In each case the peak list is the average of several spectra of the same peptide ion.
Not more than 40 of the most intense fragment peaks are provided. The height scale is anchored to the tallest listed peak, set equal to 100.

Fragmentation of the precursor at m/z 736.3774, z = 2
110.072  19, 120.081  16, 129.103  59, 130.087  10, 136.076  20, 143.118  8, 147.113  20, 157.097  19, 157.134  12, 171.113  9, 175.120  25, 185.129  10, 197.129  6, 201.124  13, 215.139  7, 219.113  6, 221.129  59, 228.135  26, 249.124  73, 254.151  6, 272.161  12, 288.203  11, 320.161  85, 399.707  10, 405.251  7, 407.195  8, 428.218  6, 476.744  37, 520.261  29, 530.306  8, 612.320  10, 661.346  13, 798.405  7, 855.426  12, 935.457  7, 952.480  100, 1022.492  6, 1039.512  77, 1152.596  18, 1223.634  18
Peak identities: immonium H at 110.072, immonium F at 120.081, int(AI-CO) at 157.134, y1 at 175.120, int(AI) at 185.129, int(IS) at 201.124, int(FA) at 219.113, a2 at 221.129, b2 at 249.124, int(AIS-H2O) at 254.151, int(AIS) at 272.161, y2 at 288.203, b3 at 320.161, y6(2+) at 399.707, y7(2+) at 428.218, y8(2+) at 476.744, y4 at 530.306, y11(2+) at 612.320, y5 at 661.346, y6 at 798.405, y7 at 855.426, y8-NH3 at 935.457, y8 at 952.480, y9-NH3 at 1022.492, y9 at 1039.512, y10 at 1152.596, y11 at 1223.634
Proposed peptides:
1. TFAISPGHMNQLR 0.99
PTMs: none | Formula: C64H102N20O18S | Theoretical neutral mass: 1470.7402 Da | Intensity explained: 75% | Bonds covered: 10 of 12 | From protein: Guanosine-inosine kinase (gsk, P0AEW6) | Residues: 163-175 | Order not fixed by the main ion series: T1-F2, N10-Q11

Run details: The sample is from Escherichia coli. Tandem mass spectra were obtained by HCD.